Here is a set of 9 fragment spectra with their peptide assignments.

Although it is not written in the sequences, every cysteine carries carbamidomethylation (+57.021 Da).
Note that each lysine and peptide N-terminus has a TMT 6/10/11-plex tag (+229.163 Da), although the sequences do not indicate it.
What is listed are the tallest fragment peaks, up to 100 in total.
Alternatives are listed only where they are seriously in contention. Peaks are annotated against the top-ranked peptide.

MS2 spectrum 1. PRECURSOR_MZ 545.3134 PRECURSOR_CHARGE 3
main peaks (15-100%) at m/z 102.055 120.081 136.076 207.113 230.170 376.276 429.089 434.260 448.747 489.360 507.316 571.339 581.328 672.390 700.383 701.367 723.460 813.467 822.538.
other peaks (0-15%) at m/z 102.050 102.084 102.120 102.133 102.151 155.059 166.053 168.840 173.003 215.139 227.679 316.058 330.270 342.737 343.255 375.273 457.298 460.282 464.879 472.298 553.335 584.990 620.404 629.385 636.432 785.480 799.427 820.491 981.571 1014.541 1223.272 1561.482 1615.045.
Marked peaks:
376.276 → y1 +K
507.316 → y2 +M
620.404 → y3 +I
820.491 → y5 +AE
343.255 → b1 +L
472.298 → b2 +E
701.367 → b4 +ND
1014.541 → b7 +IAE
102.055 → imm(E)
230.170 → whole tag
Leading candidate: LENDIAEIMK
Match probability: 0.99
Modified residues: only the fixed ones
Precursor mass error: +1.3 ppm

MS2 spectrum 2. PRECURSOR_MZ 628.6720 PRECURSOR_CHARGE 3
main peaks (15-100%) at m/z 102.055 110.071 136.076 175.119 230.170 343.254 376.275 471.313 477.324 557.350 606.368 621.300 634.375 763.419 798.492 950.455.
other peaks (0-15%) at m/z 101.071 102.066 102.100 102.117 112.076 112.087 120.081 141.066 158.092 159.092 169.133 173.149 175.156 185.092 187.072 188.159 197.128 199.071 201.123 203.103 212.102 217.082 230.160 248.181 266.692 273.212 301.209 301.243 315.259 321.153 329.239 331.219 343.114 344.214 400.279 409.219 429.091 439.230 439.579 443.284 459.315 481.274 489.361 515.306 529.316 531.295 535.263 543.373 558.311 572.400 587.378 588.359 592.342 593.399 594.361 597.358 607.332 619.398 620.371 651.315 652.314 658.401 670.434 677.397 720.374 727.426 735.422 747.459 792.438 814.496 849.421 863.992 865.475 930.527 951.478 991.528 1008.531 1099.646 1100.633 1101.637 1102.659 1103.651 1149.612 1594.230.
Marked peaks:
376.275 → y1 +K
477.324 → y2 +T
606.368 → y3 +E
792.438 → y5 +GE
343.254 → b1 +L
471.313 → b2 +Q
634.375 → b3 +Y
763.419 → b4 +E
991.528 → b6 +ID
1149.612 → b8 +TG
459.315 → y2-H2O
230.160 → y2-H2O++
588.359 → y3-H2O
315.259 → a1
735.422 → a4
101.071 → imm(Q)
102.055 → imm(E)
136.076 → imm(Y)
230.170 → whole tag
Leading candidate: LQYEIDTGEETK
Match probability: 0.99
Modified residues: only the fixed ones
Precursor mass error: +0.6 ppm

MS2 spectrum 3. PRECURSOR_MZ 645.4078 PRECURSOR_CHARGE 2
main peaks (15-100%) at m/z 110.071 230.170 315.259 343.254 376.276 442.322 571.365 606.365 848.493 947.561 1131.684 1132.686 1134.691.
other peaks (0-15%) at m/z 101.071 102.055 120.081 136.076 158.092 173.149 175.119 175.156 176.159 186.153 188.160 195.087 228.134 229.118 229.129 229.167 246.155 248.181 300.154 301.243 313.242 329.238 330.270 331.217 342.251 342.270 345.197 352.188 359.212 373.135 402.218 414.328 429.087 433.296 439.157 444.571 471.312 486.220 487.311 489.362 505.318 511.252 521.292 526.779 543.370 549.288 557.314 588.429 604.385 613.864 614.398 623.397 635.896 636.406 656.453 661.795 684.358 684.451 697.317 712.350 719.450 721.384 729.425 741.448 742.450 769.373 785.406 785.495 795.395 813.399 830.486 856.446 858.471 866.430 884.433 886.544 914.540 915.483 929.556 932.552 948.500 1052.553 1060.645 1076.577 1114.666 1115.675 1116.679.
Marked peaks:
376.276 → y1 +K
505.318 → y2 +E
606.365 → y3 +T
719.450 → y4 +L
848.493 → y5 +E
947.561 → y6 +V
343.254 → b1 +L
442.322 → b2 +V
571.365 → b3 +E
684.451 → b4 +L
785.495 → b5 +T
914.540 → b6 +E
487.311 → y2-H2O
830.486 → y5-H2O
929.556 → y6-H2O
315.259 → a1
414.328 → a2
543.370 → a3
656.453 → a4
886.544 → a6
636.406 → prec-H2O++
102.055 → imm(E)
230.170 → whole tag
Leading candidate: LVELTEK
Match probability: 0.99
Modified residues: only the fixed ones
Precursor mass error: +0.2 ppm

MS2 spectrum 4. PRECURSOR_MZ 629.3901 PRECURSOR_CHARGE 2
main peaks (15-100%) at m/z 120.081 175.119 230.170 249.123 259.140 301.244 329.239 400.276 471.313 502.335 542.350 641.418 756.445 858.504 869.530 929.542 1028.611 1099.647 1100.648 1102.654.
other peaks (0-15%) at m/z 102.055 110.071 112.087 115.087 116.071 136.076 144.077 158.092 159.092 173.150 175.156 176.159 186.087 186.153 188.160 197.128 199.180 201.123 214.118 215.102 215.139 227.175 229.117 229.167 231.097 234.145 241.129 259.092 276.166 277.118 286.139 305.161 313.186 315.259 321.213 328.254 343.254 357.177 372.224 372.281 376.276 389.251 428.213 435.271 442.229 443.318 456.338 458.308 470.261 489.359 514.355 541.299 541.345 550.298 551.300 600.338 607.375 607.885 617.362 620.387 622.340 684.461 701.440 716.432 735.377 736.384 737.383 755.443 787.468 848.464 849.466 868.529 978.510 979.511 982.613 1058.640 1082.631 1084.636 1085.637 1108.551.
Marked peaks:
175.119 → y1 +R
276.166 → y2 +T
389.251 → y3 +I
502.335 → y4 +L
617.362 → y5 +D
716.432 → y6 +V
787.468 → y7 +A
858.504 → y8 +A
929.542 → y9 +A
329.239 → b1 +V
400.276 → b2 +A
471.313 → b3 +A
542.350 → b4 +A
641.418 → b5 +V
756.445 → b6 +D
869.530 → b7 +L
982.613 → b8 +I
158.092 → y1-NH3
259.140 → y2-NH3
372.224 → y3-NH3
600.338 → y5-NH3
301.244 → a1
372.281 → a2
443.318 → a3
514.355 → a4
620.387 → prec-H2O++
197.128 → IT-H2O internal
199.180 → LI-CO internal
201.123 → DL-CO internal
214.118 → AAA internal
215.102 → VD internal
215.139 → IT internal
227.175 → LI internal
229.117 → DL internal
286.139 → AVD internal
313.186 → AAAV internal
357.177 → AAVD internal
112.087 → imm(R-NH3)
230.170 → whole tag
Leading candidate: VAAAVDLITR
Match probability: 0.99
Modified residues: only the fixed ones
Precursor mass error: +0.1 ppm

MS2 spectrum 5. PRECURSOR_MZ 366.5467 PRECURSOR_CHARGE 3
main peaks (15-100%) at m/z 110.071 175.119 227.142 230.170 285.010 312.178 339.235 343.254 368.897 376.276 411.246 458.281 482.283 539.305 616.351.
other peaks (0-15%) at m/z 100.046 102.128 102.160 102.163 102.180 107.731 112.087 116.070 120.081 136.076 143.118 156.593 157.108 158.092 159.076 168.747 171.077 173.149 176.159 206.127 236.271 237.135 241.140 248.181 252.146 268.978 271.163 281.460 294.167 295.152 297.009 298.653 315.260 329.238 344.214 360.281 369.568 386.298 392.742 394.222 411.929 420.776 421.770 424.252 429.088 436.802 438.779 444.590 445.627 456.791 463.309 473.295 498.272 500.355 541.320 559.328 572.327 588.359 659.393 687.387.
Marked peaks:
175.119 → y1 +R
312.178 → y2 +H
156.593 → y2++
411.246 → y3 +V
206.127 → y3++
482.283 → y4 +A
539.305 → y5 +G
343.254 → b1 +L
458.281 → b2 +D
559.328 → b3 +T
616.351 → b4 +G
687.387 → b5 +A
157.108 → y1-H2O
158.092 → y1-NH3
294.167 → y2-H2O
295.152 → y2-NH3
394.222 → y3-NH3
541.320 → b3-H2O
315.260 → a1
588.359 → a4
659.393 → a5
159.076 → TG internal
237.135 → VH internal
110.071 → imm(H)
112.087 → imm(R-NH3)
230.170 → whole tag
Leading candidate: LDTGAVHR
Match probability: 0.99
Modified residues: only the fixed ones
Precursor mass error: -0.8 ppm

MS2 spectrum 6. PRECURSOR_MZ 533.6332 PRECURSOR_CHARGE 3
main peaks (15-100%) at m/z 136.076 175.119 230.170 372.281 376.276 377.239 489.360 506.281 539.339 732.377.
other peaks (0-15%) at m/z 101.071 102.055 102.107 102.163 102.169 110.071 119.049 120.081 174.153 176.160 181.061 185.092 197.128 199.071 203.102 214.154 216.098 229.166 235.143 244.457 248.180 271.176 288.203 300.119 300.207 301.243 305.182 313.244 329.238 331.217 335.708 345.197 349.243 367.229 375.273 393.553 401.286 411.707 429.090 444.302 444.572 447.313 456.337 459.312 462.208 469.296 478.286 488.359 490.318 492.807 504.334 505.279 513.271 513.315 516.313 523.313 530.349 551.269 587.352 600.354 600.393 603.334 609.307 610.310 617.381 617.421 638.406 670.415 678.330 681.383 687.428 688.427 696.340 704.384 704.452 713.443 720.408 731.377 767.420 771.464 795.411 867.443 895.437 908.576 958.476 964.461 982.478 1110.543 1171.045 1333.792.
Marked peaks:
376.276 → y1 +K
489.360 → y2 +I
617.421 → y3 +Q
704.452 → y4 +S
377.239 → b1 +F
506.281 → b2 +E
603.334 → b3 +P
732.377 → b4 +E
895.437 → b5 +Y
982.478 → b6 +S
1110.543 → b7 +Q
600.393 → y3-NH3
687.428 → y4-NH3
964.461 → b6-H2O
349.243 → a1
478.286 → a2
704.384 → a4
867.443 → a5
216.098 → SQ internal
101.071 → imm(Q)
102.055 → imm(E)
120.081 → imm(F)
136.076 → imm(Y)
230.170 → whole tag
Leading candidate: FEPEYSQIK
Match probability: 0.99
Modified residues: only the fixed ones
Precursor mass error: +1.3 ppm

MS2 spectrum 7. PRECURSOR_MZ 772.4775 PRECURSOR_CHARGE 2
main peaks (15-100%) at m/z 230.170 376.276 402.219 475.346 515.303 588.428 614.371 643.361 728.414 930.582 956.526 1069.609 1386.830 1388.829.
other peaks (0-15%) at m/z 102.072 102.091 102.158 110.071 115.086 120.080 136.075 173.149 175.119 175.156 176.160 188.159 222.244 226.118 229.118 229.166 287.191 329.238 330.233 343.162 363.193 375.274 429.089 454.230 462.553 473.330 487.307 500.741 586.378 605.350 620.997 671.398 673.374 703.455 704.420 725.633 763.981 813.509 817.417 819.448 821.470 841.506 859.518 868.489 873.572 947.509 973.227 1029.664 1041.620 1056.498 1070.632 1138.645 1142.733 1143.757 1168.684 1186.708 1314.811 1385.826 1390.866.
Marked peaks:
376.276 → y1 +K
475.346 → y2 +V
588.428 → y3 +I
703.455 → y4 +D
930.582 → y7 +GGL
1142.733 → y9 +LV
287.191 → b1 +G
402.219 → b2 +D
515.303 → b3 +L
614.371 → b4 +V
671.398 → b5 +G
728.414 → b6 +G
841.506 → b7 +L
956.526 → b8 +D
1069.609 → b9 +I
1168.684 → b10 +V
487.307 → a3
586.378 → a4
813.509 → a7
1041.620 → a9
229.118 → DL internal
343.162 → GGLD internal
230.170 → whole tag
Leading candidate: GDLVGGLDIVK
Match probability: 0.99
Modified residues: only the fixed ones
Precursor mass error: +1.1 ppm

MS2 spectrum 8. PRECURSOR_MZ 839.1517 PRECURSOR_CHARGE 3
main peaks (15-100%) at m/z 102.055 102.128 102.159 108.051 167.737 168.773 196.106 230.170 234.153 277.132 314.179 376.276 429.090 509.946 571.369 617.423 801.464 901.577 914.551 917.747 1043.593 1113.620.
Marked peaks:
376.276 → y1 +K
617.423 → y3 +QL
901.577 → y6 +GQV
571.369 → b3 +EIV
801.464 → b5 +TE
914.551 → b6 +I
1043.593 → b7 +E
102.055 → imm(E)
Leading candidate: EIVTEIESISQGVGQVQLK
Match probability: 0.90
Modified residues: only the fixed ones
Precursor mass error: +0.9 ppm

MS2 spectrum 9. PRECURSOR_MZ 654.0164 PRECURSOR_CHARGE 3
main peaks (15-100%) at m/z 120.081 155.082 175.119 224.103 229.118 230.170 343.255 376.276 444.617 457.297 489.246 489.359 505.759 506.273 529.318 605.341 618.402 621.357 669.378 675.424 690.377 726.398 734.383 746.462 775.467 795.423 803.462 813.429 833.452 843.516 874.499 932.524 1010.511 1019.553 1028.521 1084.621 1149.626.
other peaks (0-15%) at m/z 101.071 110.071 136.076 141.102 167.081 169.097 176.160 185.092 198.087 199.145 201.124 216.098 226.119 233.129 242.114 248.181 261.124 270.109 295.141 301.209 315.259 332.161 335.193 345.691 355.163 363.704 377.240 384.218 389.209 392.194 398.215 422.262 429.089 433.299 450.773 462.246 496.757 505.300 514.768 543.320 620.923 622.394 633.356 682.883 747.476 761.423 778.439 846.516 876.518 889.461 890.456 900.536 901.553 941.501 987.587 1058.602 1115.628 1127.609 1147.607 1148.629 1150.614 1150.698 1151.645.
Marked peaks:
175.119 → y1 +R
506.273 → y4 +PYA
605.341 → y5 +V
734.383 → y6 +E
833.452 → y7 +V
932.524 → y8 +V
1019.553 → y9 +S
1147.607 → y10 +Q
343.255 → b1 +I
457.297 → b2 +N
669.378 → b4 +PD
726.398 → b5 +G
813.429 → b6 +S
1028.521 → b8 +QS
392.194 → y3-NH3
489.246 → y4-NH3
795.423 → b6-H2O
1010.511 → b8-H2O
315.259 → a1
270.109 → PDG internal
332.161 → PYA internal
101.071 → imm(Q)
136.076 → imm(Y)
230.170 → whole tag
Leading candidate: INPDGSQSVVEVPYAR
Match probability: 0.99
Modified residues: only the fixed ones
Precursor mass error: +0.5 ppm

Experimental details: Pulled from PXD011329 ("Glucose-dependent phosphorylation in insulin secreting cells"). organism=Rattus norvegicus. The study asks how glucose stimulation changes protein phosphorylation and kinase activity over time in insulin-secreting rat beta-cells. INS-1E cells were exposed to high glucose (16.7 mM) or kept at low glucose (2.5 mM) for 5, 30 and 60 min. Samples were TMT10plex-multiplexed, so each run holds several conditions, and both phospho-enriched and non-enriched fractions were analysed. Cleaved with trypsin. Measured on LTQ Orbitrap Elite.